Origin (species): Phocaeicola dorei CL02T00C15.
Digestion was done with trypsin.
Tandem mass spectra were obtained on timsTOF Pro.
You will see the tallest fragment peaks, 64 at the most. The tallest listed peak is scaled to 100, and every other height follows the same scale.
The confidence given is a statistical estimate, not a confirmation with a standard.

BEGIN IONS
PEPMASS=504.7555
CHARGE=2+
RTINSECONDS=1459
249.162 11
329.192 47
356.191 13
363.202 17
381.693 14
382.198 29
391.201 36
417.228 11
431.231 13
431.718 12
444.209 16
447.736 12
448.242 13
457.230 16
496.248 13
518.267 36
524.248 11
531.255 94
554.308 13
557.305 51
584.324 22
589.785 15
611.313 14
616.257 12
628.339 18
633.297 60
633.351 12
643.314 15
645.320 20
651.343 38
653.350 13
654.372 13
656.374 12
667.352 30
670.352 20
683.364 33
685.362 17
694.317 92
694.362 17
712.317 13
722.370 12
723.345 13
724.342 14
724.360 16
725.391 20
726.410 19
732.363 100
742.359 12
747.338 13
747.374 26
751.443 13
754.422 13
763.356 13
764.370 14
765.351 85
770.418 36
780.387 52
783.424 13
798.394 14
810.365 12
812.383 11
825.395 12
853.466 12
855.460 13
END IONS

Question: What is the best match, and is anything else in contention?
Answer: YIVN(deam)SGGAAR 0.99

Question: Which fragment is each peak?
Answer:
mz,ion
249.162,a2
431.231,y5
496.248,p-NH3++
518.267,y6
616.257,y7-NH3
633.297,y7
732.363,y8
763.356,b8

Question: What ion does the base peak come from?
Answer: The identity of the m/z 732.363 peak is y8: the last 8 residues (VNSGGAAR), charge 1+.

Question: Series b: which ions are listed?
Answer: b8.

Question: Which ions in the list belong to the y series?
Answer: y5, y6, y7 and y8.